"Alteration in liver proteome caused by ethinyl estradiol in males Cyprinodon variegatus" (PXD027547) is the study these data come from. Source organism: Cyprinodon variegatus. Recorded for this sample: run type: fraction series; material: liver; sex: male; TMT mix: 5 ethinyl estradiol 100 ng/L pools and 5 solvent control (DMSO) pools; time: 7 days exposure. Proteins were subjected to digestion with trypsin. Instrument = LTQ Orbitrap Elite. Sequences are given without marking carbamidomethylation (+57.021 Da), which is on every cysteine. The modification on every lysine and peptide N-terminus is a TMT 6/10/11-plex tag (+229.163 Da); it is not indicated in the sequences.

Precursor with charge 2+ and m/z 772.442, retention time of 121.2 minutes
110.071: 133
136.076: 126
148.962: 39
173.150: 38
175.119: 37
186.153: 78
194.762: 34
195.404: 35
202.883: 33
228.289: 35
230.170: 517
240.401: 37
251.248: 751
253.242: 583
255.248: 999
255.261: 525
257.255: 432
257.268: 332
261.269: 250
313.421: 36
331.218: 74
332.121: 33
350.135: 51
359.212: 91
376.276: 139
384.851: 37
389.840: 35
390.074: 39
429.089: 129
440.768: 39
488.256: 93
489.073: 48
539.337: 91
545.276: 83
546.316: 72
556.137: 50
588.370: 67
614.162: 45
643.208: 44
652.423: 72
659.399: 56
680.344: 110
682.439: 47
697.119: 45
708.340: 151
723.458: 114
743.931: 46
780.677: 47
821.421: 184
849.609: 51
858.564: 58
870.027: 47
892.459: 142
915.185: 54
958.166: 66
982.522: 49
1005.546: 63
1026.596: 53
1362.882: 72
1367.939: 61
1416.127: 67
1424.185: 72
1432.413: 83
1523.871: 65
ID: EEGYLALYK
ID confidence: 0.99
Alternatives: nothing close
Modified residues: only the fixed ones; Share of listed intensity explained: 25%; Backbone bonds with an ion: 8 of 8; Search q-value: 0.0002; Order taken from the database: none
Peaks accounted for: 136.08 [imm(Y)], 230.17 [intact tag], 331.22 [a1], 359.21 [b1], 376.28 [y1], 488.26 [b2], 539.34 [y2], 545.28 [b3], 652.42 [y3], 680.34 [a4], 708.34 [b4], 723.46 [y4], 821.42 [b5], 892.46 [b6], 1005.55 [b7]